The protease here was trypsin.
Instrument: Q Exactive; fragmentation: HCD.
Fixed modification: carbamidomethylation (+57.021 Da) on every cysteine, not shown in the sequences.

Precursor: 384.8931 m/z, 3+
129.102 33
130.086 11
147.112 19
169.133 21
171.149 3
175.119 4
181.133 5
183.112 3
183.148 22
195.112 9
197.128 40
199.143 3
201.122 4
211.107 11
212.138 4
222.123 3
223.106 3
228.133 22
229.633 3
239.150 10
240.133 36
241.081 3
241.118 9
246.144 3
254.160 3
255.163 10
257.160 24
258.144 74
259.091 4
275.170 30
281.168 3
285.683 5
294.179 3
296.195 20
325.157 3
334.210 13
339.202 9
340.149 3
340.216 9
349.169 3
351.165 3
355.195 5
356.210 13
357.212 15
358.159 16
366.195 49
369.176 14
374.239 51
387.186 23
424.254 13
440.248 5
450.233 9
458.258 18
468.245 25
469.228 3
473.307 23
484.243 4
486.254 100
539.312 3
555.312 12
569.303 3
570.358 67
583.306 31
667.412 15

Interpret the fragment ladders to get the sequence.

Precursor m/z 384.8931 at 3+ works out to 1151.657 Da neutral mass.

From a start of water plus a proton (19.018), the y ions read from the C-terminal end:
y1 147.112: +128.094 = K
y2 275.170: +128.058 = Q
y3 374.239: +99.069 = V
y4 473.307: +99.068 = V
y5 570.358: +97.051 = P
y6 667.412: +97.054 = P
Delta mass, final y ion to intact peptide (MH+): 485.25 = a gap (residues unknown)

Start at 1.007 (a proton) and follow the b series from the N-terminus:
b2 258.144: +257.137 = a gap (could be E + K, or R + T, in either order)
b3 387.186: +129.042 = E
b4 486.254: +99.068 = V
b5 583.306: +97.052 = P

Combined: [257.137 Da]EVPPVVQK. These steps give only the mass of each gap.

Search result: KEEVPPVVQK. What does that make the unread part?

KE accounts for the 257.137 gap (calc. 257.138).
The peptide's calculated mass is 1151.655 Da.

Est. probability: 99%
Fragment annotation:
y1 +K 147.112
y2 +Q 275.170
y3 +V 374.239
y4 +V 473.307
y5 +P 570.358
y5(2+) 285.683
y6 +P 667.412
y6(2+) 334.210
b2 +KE 258.144
b3 +E 387.186
b4 +V 486.254
b5 +P 583.306
y1-H2O 129.102
y1-NH3 130.086
y2-H2O 257.160
y3-NH3 357.212
b2-H2O 240.133
b2-NH3 241.118
b3-H2O 369.176
b4-H2O 468.245
b4-NH3 469.228
a4 458.258
a5 555.312
internal VP-CO 169.133
internal VV-CO 171.149
internal PP 195.112
internal VP 197.128
internal VV 199.143
internal VQ 228.133
internal EE-H2O 241.081
internal EE 259.091
internal VPP 294.179
internal PVV 296.195
internal EEV-H2O 340.149
internal EEV 358.159
internal PVVQ 424.254